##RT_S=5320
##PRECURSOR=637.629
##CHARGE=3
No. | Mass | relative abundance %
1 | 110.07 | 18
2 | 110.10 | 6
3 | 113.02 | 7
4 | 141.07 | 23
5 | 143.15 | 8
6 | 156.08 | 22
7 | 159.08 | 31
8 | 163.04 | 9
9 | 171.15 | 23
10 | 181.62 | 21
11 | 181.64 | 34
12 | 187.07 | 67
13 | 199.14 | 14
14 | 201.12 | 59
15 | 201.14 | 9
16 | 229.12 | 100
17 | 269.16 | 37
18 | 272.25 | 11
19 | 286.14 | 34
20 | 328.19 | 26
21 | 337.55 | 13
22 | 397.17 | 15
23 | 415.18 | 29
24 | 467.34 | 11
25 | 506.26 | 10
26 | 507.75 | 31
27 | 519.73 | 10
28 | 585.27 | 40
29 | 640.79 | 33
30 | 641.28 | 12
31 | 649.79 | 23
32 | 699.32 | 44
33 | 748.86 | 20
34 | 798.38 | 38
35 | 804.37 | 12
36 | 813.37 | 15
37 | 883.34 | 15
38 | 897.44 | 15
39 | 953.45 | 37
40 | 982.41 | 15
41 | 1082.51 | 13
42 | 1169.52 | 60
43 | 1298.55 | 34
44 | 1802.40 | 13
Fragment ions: 110.07 imm H | 159.08 a2 | 171.15 internal VV-CO | 187.07 b2 | 199.14 internal VV | 201.12 internal EV-CO | 229.12 internal EV | 269.16 y2 | 286.14 b3 | 328.19 internal VEV | 397.17 b4-H2O | 415.18 b4 | 585.27 y10(2+) | 640.79 y11-H2O(2+) | 649.79 y11(2+) | 699.32 y12(2+) | 748.86 y13(2+) | 804.37 y14-H2O(2+) | 813.37 y14(2+) | 953.45 y8 | 1169.52 y10
Best hit: GEVEVVESEGEDHVFHL
Probability: 0.99
Next best: -
Modifications: none
Formula: C83H123N21O31
Matched intensity: 66%
Backbone bonds with an ion: 8 of 16
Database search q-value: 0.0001
Peptide ends: one end was not made by the enzyme
Order not shown by the fragments: G1-E2, S8-E9, G10-F15, H16-L17

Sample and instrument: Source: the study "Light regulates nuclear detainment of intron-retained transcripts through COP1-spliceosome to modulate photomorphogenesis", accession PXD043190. The sample was prepared from Arabidopsis thaliana. Conditions of this sample: genotype: DCS1 overexpression (YFP tag); treatment: immunoprecipitation bait DCS1 (YFP tag). Protease for the digest: trypsin. Instrument and fragmentation method: Orbitrap Fusion, HCD.